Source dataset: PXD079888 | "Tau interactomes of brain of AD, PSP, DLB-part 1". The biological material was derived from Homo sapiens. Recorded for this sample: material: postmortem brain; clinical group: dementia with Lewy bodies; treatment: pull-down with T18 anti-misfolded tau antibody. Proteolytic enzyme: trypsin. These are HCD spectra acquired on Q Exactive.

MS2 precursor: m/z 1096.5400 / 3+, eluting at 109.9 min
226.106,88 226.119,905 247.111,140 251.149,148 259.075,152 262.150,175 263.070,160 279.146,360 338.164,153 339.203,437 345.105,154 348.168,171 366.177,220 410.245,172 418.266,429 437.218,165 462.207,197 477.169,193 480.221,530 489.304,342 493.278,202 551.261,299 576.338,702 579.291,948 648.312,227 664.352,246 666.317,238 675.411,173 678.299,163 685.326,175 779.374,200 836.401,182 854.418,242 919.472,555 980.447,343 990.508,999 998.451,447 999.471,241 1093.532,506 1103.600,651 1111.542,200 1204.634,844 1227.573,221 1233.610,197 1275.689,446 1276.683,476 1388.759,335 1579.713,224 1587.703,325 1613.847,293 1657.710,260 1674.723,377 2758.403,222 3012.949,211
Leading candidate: (+27.99)-HLSNVSSTGSIDM(+15.99)VDSPQLATLADEVSASLAK (confidence 45%); else HLS(+27.99)NVSSTGSIDM(+15.99)VDSPQLATLADEVSASLAK (confidence 35%)
The peaks do not settle the modification site.
Precursor neutral mass: 3286.598 Da
Fragment assignments for the leading candidate: 418.266 y4; 489.304 y5; 576.338 y6; 675.411 y7; 919.472 y9; 990.508 y10; 1103.600 y11; 1204.634 y12; 1275.689 y13; 1388.759 y14; 1613.847 y16; 279.146 b2; 366.177 b3; 480.221 b4; 579.291 b5; 666.317 b6; 998.451 b10; 1111.542 b11; 1587.703 b15; 1674.723 b16; 348.168 b3-18; 462.207 b4-18; 648.312 b6-18; 836.401 b8-18; 980.447 b10-18; 1093.532 b11-18; 678.299 b13-18^2+; 1657.710 b16-17; 251.149 a2; 226.119 PQ internal; 247.111 M(+15.99)V internal; 263.070 DM(+15.99) internal; 339.203 PQL internal; 477.169 DM(+15.99)VD internal; 1276.683 y13 isotope